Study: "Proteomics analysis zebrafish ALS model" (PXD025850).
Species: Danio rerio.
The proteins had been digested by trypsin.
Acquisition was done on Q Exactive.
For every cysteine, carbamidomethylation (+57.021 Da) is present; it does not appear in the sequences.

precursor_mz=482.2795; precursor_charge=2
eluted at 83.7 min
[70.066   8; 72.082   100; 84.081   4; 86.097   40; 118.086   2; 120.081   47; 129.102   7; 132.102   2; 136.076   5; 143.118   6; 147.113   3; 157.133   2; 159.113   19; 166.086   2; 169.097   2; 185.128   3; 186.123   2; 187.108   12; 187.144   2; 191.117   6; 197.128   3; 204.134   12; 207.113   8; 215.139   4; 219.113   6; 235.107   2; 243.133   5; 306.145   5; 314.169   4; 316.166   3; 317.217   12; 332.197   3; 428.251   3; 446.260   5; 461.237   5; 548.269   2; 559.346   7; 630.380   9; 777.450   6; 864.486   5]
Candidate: VSFALEIGK
Conf.: 99%
PTMs: none
Molecular formula: C45H74N10O13
Theoretical neutral mass: 962.5437 Da
Cleavages seen: 8 of 8
Organism: Danio rerio
Residues whose order the peaks leave open: none
Peaks accounted for:
[70.066   8 ?; 72.082   100 V immonium; 84.081   4 K-NH3 immonium; 86.097   40 L/I immonium; 118.086   2 ?; 120.081   47 F immonium; 129.102   7 y1-H2O; 132.102   2 ?; 136.076   5 ?; 143.118   6 ?; 147.113   3 y1; 157.133   2 int AL-CO; 159.113   19 a2; 166.086   2 ?; 169.097   2 b2-H2O; 185.128   3 int AL; 186.123   2 y2-H2O; 187.108   12 b2; 187.144   2 ?; 191.117   6 int FA-CO; 197.128   3 ?; 204.134   12 y2; 207.113   8 int SF-CO; 215.139   4 int LE-CO; 219.113   6 int FA; 235.107   2 int SF; 243.133   5 int LE; 306.145   5 int SFA; 314.169   4 int ALE; 316.166   3 b3-H2O; 317.217   12 y3; 332.197   3 int FAL; 428.251   3 y4-H2O; 446.260   5 y4; 461.237   5 int FALE; 548.269   2 ?; 559.346   7 y5; 630.380   9 y6; 777.450   6 y7; 864.486   5 y8]